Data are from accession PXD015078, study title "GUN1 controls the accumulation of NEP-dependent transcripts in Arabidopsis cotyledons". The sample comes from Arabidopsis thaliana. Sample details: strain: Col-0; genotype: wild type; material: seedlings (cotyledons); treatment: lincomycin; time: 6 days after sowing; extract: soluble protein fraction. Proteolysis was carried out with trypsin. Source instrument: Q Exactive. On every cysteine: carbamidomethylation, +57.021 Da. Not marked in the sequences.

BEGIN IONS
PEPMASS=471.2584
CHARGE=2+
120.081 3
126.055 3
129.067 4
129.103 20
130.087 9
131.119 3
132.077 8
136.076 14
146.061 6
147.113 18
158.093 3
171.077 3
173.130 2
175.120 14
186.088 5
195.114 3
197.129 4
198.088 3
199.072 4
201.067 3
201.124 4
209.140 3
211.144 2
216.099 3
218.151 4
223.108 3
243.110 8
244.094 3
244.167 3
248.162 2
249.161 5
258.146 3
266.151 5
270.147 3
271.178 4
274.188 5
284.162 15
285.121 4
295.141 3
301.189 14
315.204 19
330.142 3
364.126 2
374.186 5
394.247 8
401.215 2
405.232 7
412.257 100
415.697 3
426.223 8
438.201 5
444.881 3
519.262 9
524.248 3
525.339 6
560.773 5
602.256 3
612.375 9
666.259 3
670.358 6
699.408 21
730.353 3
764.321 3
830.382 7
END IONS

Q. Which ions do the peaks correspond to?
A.
147.11	y1 +K
218.15	y2 +A
315.20	y3 +P
412.26	y4 +P
525.34	y5 +I
612.38	y6 +S
699.41	y7 +S
243.11	b3 +GGQ
330.14	b4 +S
129.10	y1-H2O
130.09	y1-NH3
201.12	y2-NH3
394.25	y4-H2O
405.23	y8-H2O²⁺
158.09	internal GQ-CO
186.09	internal GQ
195.11	internal PP
198.09	internal QS-H2O
211.14	internal IP
216.10	internal QS
266.15	internal PPA

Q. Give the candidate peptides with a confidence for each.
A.
- GGQSSIPPAK (0.99)

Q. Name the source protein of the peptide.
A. Flavonol 7-O-rhamnosyltransferase (UGT89C1, Q9LNE6), residues 220 to 229 (not unique: other genes encoding it, 3).

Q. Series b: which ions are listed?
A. b3 and b4.